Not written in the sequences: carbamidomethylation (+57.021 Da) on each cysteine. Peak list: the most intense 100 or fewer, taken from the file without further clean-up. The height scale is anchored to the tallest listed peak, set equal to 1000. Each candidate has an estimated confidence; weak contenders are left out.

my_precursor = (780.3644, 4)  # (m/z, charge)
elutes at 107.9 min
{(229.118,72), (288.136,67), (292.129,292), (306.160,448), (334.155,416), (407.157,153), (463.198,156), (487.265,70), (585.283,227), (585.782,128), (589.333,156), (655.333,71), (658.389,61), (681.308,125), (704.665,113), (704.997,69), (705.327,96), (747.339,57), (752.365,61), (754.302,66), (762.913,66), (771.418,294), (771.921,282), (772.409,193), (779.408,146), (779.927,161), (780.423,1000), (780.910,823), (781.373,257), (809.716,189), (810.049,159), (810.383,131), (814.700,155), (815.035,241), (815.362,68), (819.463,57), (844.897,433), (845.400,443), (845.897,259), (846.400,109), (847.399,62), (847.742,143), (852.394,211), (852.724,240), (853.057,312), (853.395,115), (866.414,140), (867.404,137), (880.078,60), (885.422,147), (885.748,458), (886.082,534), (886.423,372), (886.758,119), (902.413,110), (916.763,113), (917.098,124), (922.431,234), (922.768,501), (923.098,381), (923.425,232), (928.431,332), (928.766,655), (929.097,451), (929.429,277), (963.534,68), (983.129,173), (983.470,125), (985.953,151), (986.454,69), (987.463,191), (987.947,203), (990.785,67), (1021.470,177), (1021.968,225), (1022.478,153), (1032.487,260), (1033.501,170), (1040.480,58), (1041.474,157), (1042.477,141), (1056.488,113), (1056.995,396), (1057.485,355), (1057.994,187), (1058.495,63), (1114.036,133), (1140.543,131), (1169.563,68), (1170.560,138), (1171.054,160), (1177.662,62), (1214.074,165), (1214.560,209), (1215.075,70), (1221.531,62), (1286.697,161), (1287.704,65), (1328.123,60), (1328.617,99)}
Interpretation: TAYQDLSNLAAECEKDLSDKEDYIQAK
Assignment confidence: high
Other candidates: none
Calculated mass: 3117.4448 Da | Precursor error: -5.2 ppm | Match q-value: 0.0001 | Source protein: Tubulin-specific chaperone A (NEMVEDRAFT_v1g184658, A7S1Y3) | Measured neutral mass: 3117.428 Da
What each peak is: [(928.766, "y24+++ iso1"), (886.082, "y23+++ iso1"), (885.748, "y23+++"), (929.097, "y24+++ iso2"), (1056.995, "y18++"), (886.423, "y23+++ iso2"), (928.431, "y24+++"), (929.429, "y24+++ iso3"), (1021.968, "y17++ iso1"), (809.716, "y21+++"), (1021.470, "y17++"), (1214.074, "y21++"), (1171.054, "y20++ iso1"), (810.049, "y21+++ iso1"), (407.157, "internal-YQD"), (1022.478, "y17++ iso2"), (985.953, "y16++"), (866.414, "y7"), (1170.560, "y20++"), (810.383, "y21+++ iso2"), (681.308, "y17+++"), (886.758, "y23+++ iso3"), (1328.617, "y23++ iso1"), (655.333, "y11++"), (986.454, "y16++ iso1"), (1328.123, "y23++")]

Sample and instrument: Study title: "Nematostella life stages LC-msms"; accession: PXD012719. organism=Nematostella vectensis. Cleavage enzyme: trypsin. How were the spectra acquired? On Q Exactive, using HCD.